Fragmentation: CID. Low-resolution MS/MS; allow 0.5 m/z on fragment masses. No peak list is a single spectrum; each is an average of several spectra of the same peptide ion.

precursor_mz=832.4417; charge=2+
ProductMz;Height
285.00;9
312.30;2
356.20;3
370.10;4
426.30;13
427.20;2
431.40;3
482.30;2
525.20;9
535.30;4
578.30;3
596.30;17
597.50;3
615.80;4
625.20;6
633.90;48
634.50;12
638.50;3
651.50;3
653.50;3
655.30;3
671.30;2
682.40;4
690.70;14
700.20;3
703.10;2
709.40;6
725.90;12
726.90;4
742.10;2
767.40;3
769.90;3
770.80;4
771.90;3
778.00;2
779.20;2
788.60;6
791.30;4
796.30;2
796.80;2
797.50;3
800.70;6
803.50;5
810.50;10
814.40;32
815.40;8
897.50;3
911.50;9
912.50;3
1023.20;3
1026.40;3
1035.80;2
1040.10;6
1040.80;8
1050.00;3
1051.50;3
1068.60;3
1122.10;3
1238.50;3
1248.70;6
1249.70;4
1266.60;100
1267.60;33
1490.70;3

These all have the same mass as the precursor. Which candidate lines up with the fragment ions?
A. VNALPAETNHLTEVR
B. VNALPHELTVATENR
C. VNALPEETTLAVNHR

C (VNALPEETTLAVNHR).

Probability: 99%
Fragment ions: 285.00 (b3), 312.30 (y2), 370.10 (a4), 426.30 (y3), 427.20 (y3 M+1), 525.20 (y4), 578.30 (y5-H2O), 596.30 (y5), 633.90 (y11(2+)), 690.70 (y12(2+)), 709.40 (y6), 725.90 (y13(2+)), 810.50 (y7), 911.50 (y8), 912.50 (y8 M+1), 1051.50 (b10-NH3), 1068.60 (b10), 1238.50 (b12), 1248.70 (y11-H2O), 1266.60 (y11), 1267.60 (y11 M+1)